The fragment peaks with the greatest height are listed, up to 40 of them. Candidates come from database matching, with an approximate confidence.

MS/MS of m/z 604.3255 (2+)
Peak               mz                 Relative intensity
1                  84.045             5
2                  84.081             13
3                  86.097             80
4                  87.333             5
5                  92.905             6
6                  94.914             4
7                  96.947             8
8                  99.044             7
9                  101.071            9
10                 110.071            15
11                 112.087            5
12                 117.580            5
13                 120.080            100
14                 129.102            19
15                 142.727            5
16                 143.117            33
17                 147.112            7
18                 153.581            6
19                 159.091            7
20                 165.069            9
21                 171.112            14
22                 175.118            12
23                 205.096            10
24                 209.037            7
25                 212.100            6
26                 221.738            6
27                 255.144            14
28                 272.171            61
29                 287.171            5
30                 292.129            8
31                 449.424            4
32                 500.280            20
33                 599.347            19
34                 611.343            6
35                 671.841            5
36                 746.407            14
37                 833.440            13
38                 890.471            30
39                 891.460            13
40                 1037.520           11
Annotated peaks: nothing assigned
Putative IDs: unknown
Precursor neutral mass: 1206.636 Da

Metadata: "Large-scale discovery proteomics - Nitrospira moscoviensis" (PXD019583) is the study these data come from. The sample analysed here came from Nitrospira moscoviensis. Experimental condition: run type: fraction series; strain: M-1; genome: NZ_CP011801.1; material: cells; medium: NOB mineral salts medium with nitrite; setting: membrane bioreactor, steady state; extract: soluble protein fraction, high pH reversed-phase fractionated; fraction: high pH fraction 7. Protease for the digest: trypsin. Spectrometer: Q Exactive.